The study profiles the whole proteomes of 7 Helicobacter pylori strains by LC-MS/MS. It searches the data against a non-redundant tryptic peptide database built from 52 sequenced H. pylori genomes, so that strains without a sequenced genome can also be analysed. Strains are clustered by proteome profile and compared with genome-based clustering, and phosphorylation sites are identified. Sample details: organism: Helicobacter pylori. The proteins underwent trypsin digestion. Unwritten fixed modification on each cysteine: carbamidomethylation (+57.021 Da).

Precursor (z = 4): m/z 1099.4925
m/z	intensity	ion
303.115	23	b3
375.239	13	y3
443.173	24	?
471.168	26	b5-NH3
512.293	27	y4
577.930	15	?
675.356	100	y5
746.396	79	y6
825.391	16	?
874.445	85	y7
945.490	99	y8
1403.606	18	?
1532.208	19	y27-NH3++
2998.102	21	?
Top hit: MGNANMIDSMIHDGLWDAFNDYHMGITADNVAQAYHISR (60%)